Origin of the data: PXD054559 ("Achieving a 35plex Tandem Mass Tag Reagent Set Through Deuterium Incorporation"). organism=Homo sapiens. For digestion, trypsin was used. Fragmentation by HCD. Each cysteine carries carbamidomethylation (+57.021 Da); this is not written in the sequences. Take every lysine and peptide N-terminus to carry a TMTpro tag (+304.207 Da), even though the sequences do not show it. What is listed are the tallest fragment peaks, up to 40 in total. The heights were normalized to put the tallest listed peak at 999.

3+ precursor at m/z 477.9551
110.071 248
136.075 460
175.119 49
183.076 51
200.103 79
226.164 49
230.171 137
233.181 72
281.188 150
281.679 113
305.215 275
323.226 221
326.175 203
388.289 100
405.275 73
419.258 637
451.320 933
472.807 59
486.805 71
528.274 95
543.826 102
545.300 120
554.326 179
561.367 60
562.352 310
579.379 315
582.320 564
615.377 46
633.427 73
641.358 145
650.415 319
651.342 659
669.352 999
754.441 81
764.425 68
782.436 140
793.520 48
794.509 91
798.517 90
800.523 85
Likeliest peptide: NYSIAQK [99%]
Calculated monoisotopic mass: 1430.8379 Da
Share of listed intensity explained: 75%
Bonds covered: 6 of 6
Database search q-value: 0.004
Protein's organism: Homo sapiens
Neutral mass: 1430.843 Da
Assigned peaks:
451.320 y1
226.164 y1(2+)
579.379 y2
650.415 y3
419.258 b1
582.320 b2
669.352 b3
782.436 b4
561.367 y2-H2O
562.352 y2-NH3
281.679 y2-NH3(2+)
651.342 b3-H2O
764.425 b4-H2O
554.326 a2
641.358 a3
754.441 a4
200.103 int AQ
136.075 imm. Y
305.215 intact tag